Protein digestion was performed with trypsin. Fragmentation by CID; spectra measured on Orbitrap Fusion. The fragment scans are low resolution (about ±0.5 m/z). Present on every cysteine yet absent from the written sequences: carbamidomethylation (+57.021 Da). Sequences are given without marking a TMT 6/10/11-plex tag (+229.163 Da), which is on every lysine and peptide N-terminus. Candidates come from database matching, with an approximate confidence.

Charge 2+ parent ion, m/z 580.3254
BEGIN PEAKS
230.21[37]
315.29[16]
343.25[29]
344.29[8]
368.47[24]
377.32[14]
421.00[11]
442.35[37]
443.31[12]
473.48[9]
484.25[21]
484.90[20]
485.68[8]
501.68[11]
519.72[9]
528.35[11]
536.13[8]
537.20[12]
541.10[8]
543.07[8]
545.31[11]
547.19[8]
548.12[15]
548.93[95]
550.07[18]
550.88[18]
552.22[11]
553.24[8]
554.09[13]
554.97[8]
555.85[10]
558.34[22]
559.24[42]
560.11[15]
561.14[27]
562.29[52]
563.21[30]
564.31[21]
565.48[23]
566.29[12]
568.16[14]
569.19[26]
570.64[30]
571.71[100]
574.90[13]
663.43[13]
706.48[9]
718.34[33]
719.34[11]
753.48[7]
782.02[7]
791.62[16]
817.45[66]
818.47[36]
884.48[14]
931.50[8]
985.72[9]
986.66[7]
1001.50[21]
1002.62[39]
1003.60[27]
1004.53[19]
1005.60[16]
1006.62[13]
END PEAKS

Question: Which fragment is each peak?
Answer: 315.29 a1, 343.25 b1, 442.35 b2, 443.31 b2 isotope, 571.71 parent-H2O++, 718.34 y6, 719.34 y6 isotope, 753.48 b5, 817.45 y7, 818.47 y7 isotope, 884.48 b6, 985.72 b7

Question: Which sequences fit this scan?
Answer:
1. IVHSSMTR, probability 0.95